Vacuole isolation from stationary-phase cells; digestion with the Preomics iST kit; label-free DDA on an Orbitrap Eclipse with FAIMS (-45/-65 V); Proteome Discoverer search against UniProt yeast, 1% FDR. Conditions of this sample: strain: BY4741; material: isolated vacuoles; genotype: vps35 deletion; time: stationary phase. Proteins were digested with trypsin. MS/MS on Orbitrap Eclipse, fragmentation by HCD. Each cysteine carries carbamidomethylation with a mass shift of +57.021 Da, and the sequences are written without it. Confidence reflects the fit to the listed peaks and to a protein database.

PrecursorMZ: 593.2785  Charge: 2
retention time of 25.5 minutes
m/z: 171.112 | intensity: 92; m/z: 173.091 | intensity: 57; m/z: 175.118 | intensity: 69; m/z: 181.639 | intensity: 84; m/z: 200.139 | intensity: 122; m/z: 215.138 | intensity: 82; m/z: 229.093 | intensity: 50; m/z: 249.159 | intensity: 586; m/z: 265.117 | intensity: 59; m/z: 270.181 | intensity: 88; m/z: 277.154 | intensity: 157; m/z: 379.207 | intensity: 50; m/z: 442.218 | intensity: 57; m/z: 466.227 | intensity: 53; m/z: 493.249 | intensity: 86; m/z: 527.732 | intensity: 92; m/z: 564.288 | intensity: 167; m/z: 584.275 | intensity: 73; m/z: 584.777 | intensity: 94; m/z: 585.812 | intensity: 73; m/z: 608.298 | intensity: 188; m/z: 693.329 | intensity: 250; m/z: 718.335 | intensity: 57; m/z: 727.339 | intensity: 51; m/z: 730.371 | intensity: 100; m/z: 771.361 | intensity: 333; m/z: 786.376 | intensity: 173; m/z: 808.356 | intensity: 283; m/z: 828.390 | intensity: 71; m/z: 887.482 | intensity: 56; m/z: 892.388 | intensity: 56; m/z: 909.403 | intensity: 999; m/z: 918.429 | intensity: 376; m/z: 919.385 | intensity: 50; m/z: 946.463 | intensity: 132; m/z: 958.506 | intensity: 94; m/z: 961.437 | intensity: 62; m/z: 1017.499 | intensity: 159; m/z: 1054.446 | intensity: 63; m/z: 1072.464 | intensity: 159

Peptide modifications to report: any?
No, none.

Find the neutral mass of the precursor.
1184.542 Da, i.e. (m/z − 1.00728) × 2.

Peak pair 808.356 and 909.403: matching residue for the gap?
The interval measures 101.047 and matches threonine (T), residue mass 101.048.

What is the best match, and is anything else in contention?
LYTDEANGFR
Certainty: 0.99

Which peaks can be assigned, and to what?
m/z 175.118: y1
m/z 249.159: a2
m/z 265.117: int. YT
m/z 277.154: b2
m/z 379.207: y3
m/z 493.249: y4
m/z 527.732: y9-H2O++
m/z 564.288: y5
m/z 584.275: precursor-H2O++
m/z 584.777: precursor-H2O++ isotope
m/z 693.329: y6
m/z 808.356: y7
m/z 909.403: y8
m/z 1054.446: y9-H2O
m/z 1072.464: y9

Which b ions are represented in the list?
b2.